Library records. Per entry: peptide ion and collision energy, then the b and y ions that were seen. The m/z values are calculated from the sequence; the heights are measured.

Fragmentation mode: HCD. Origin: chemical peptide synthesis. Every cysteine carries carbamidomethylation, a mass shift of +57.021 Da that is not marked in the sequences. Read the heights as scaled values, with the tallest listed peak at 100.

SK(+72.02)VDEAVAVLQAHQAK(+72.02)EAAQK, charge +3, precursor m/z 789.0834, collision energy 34
147.1128  7 (y1),
275.1714  8 (y2),
288.1554  100 (b2),
316.1503  1 (b5^2),
346.2085  10 (y3),
387.2238  22 (b3),
401.2031  1 (b7^2),
417.2456  12 (y4),
486.2558  2 (b9^2),
502.2508  4 (b4),
541.7831  4 (y9^2),
546.2882  8 (y5),
577.3016  2 (y10^2),
631.2933  2 (b5),
641.3309  3 (y11^2),
697.8730  11 (y12^2),
702.3304  4 (b6),
746.4043  7 (y6),
747.4072  11 (y13^2),
774.9045  1 (b14^2),
782.9257  17 (y14^2),
801.3989  1 (b7),
817.4414  12 (y7),
832.4600  12 (y15^2),
867.9785  12 (y16^2),
872.4360  3 (b8),
932.4998  7 (y17^2),
945.5000  11 (y8),
990.0132  21 (y18^2),
1039.5475  22 (y19^2),
1082.5588  22 (y9),
1084.5885  4 (b10),
1153.5961  20 (y10),
1281.6545  17 (y11),
1283.6842  6 (b12),
1394.7386  22 (y12),
1420.7430  1 (b13),
1493.8070  8 (y13),
1564.8442  12 (y14),
1663.9126  2 (y15)

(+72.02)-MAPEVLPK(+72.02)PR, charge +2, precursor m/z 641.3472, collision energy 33
175.1190  8 (y1),
204.0689  20 (b1),
272.1717  9 (y2),
275.1060  5 (b2),
372.1588  3 (b3),
472.2878  2 (y3),
501.2014  5 (b4),
504.2979  11 (y8^2),
569.3406  100 (y4),
682.4246  41 (y5),
781.4930  39 (y6),
910.5356  21 (y7),
1007.5884  33 (y8),
1078.6255  3 (y9)

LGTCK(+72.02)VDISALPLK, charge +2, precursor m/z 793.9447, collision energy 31
147.1128  50 (y1),
171.1128  13 (b2),
260.1969  13 (y2),
272.1605  16 (b3),
357.2496  100 (y3),
423.7049  5 (b7^2),
432.1911  2 (b4),
470.3337  9 (y4),
523.7630  5 (b9^2),
541.3708  11 (y5),
578.3528  1 (y10^2),
628.4028  29 (y6),
664.3500  6 (b12^2),
737.4027  2 (y13^2),
741.4869  10 (y7),
856.5139  47 (y8),
955.5823  41 (y9),
1117.5558  5 (b10),
1155.6984  14 (y10),
1230.6399  1 (b11),
1473.7981  1 (y13)

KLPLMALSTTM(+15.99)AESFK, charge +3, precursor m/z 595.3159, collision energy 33
147.1128  52 (y1),
242.1863  19 (b2),
294.1812  31 (y2),
327.7040  8 (b6^2),
381.2133  47 (y3),
415.1917  16 (y7^2),
452.3231  24 (b4),
510.2558  21 (y4),
581.2930  57 (y5),
654.4008  100 (b6),
728.3284  48 (y6),
767.4848  22 (b7),
829.3760  68 (y7),
854.5168  10 (b8),
930.4237  32 (y8),
1017.4557  65 (y9),
1130.5398  14 (y10),
1201.5769  7 (y11)

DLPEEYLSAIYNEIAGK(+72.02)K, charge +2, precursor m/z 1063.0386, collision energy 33
147.1128  14 (y1),
229.1183  12 (b2),
326.1711  8 (b3),
347.2289  25 (y2),
404.2504  50 (y3),
455.2137  4 (b4),
475.2875  72 (y4),
584.2562  17 (b5),
588.3715  35 (y5),
717.4141  22 (y6),
747.3196  22 (b6),
771.4141  4 (y13^2),
831.4570  39 (y7),
860.4036  7 (b7),
948.9831  4 (y16^2),
994.5204  81 (y8),
1018.4728  7 (b9),
1107.6045  48 (y9),
1178.6416  51 (y10),
1265.6736  100 (y11),
1378.7577  47 (y12),
1408.6631  6 (b12),
1541.8210  19 (y13),
1670.8635  15 (y14)

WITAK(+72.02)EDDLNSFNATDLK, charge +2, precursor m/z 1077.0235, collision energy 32
147.1128  33 (y1),
260.1969  37 (y2),
300.1707  100 (b2),
375.2238  24 (y3),
401.2183  63 (b3),
472.2554  20 (b4),
476.2715  35 (y4),
505.2511  1 (y9^2),
547.3086  33 (y5),
661.3515  40 (y6),
672.3715  12 (b5),
801.4141  17 (b6),
808.4199  13 (y7),
839.3914  3 (b14^2),
841.3994  5 (y14^2),
895.4520  39 (y8),
1009.4949  56 (y9),
1031.4680  1 (b8),
1122.5790  25 (y10),
1144.5521  6 (b9),
1237.6060  30 (y11),
1345.6271  1 (b11),
1352.6328  24 (y12),
1481.6754  55 (y13),
1677.7755  1 (b14),
1681.7915  22 (y14),
1752.8286  14 (y15),
1778.8231  1 (b15),
1853.8763  15 (y16)

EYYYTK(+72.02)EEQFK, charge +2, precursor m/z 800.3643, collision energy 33
147.1128  21 (y1),
293.1132  75 (b2),
294.1812  24 (y2),
422.2398  16 (y3),
440.7242  2 (y6^2),
456.1765  13 (b3),
491.2480  7 (y7^2),
551.2824  29 (y4),
680.3250  43 (y5),
880.4411  55 (y6),
981.4888  100 (y7),
1144.5521  68 (y8),
1307.6154  29 (y9)

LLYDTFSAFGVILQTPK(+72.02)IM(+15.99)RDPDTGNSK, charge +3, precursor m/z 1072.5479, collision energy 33
147.1128  11 (y1),
227.1754  74 (b2),
234.1448  18 (y2),
348.1878  11 (y3),
390.2387  5 (b3),
405.2092  20 (y4),
505.2657  12 (b4),
506.2569  50 (y5),
606.3134  7 (b5),
718.3366  100 (y7),
773.8801  12 (y13^2),
888.4332  7 (y15^2),
944.9753  11 (y16^2),
989.4647  18 (y9),
1001.5173  15 (y17^2),
1079.5623  19 (y19^2),
1136.5001  6 (y10),
1153.0964  12 (y20^2),
1232.1310  7 (y22^2),
1305.6653  6 (y23^2),
1546.7529  36 (y13),
1647.8007  17 (y14),
1888.9434  8 (y16)

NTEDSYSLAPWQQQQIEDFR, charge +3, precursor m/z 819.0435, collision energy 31
175.1190  100 (y1),
216.0979  59 (b2),
219.1108  5 (y3^2),
322.1874  98 (y2),
404.2034  2 (y6^2),
437.2143  30 (y3),
547.1995  1 (b5),
566.2569  25 (y4),
679.3409  47 (y5),
710.2628  5 (b6),
737.8573  41 (y11^2),
773.3759  36 (y12^2),
807.3995  36 (y6),
873.4339  1 (y14^2),
910.3788  6 (b8),
935.4581  41 (y7),
998.4816  10 (y16^2),
1063.5167  61 (y8),
1191.5753  55 (y9),
1377.6545  17 (y10),
1474.7074  30 (y11),
1545.7445  1 (y12)

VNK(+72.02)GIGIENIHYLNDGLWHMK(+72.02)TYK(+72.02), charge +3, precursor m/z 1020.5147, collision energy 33
110.0706  76 (y1^2),
214.1186  39 (b2),
219.1339  86 (y1),
382.1973  90 (y2),
414.2347  100 (b3),
471.2562  35 (b4),
483.2449  30 (y3),
584.3402  16 (b5),
711.8397  31 (y10^2),
825.4033  18 (y12^2),
951.4604  48 (y6),
975.4644  25 (y14^2),
1110.6154  17 (b10),
1137.5398  44 (y7),
1307.6453  22 (y9),
1323.6547  16 (y21^2),
1422.6722  24 (y10),
1536.7151  19 (y11),
1649.7992  22 (y12),
1812.8625  31 (y13)

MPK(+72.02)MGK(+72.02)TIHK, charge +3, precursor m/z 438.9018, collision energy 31
142.5895  1 (y2^2),
147.1128  26 (y1),
199.1315  2 (y3^2),
215.1120  3 (b3^2),
249.6554  4 (y4^2),
284.1717  27 (y2),
349.7134  1 (y5^2),
378.2242  8 (y6^2),
397.2558  8 (y3),
429.2166  35 (b3),
443.7444  4 (y7^2),
459.7248  1 (b7^2),
498.3035  20 (y4),
543.8024  16 (y8^2),
560.2571  3 (b4),
584.7963  2 (b9^2),
592.3288  100 (y9^2),
698.4196  1 (y5),
755.4410  21 (y6),
886.4815  19 (y7),
918.4423  1 (b7),
1086.5975  4 (y8)